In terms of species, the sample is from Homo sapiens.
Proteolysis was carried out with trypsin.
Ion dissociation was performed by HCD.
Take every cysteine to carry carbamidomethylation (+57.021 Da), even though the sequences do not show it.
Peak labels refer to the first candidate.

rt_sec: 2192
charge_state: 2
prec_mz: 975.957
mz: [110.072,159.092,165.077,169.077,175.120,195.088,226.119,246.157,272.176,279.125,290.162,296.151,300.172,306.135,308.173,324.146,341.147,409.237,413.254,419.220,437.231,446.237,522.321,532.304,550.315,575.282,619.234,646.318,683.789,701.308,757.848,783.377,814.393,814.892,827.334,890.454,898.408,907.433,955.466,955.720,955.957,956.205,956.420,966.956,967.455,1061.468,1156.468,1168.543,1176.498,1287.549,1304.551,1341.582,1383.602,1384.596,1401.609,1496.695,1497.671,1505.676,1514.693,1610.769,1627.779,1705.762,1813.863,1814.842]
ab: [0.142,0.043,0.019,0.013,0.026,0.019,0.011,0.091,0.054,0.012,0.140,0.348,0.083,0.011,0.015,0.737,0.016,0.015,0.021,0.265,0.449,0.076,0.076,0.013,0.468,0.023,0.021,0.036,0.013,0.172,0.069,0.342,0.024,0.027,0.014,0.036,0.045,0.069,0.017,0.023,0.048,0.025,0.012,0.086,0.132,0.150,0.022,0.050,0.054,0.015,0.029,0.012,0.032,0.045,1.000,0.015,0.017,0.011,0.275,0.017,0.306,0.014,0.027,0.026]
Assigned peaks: 110.072 is H immonium, 159.092 is W immonium, 175.120 is y1, 226.119 is internal PQ, 246.157 is y2, 272.176 is internal WI-CO, 296.151 is a2, 300.172 is internal WI, 306.135 is b2-H2O, 324.146 is b2, 341.147 is internal PQD, 409.237 is a3, 413.254 is internal WIL, 419.220 is b3-H2O, 437.231 is b3, 446.237 is y4, 522.321 is a4, 532.304 is b4-H2O, 550.315 is b4, 575.282 is y5, 619.234 is internal PQDYD, 646.318 is y6, 701.308 is y12 2+, 757.848 is y13 2+, 783.377 is y7, 814.393 is y14 2+, 814.892 is y14 2+ 13C, 890.454 is b7, 898.408 is y8, 907.433 is y15 2+, 966.956 is p-H2O 2+, 967.455 is p-NH3 2+, 1061.468 is y9, 1168.543 is b9, 1176.498 is y10, 1304.551 is y11, 1383.602 is y12-H2O, 1384.596 is y12-H2O 13C, 1401.609 is y12, 1497.671 is y13-NH3, 1505.676 is b12, 1514.693 is y13, 1627.779 is y14, 1705.762 is b14, 1813.863 is y15
Suggested sequence: HWILPQDYDHAQ[+0.9840]AEAR
Chance of being right: 0.99
Runners-up: none
Calculated monoisotopic mass: 1949.9020 Da | Explained intensity: 93% | Bond coverage: 14 of 15 | Observed mass: 1949.899 Da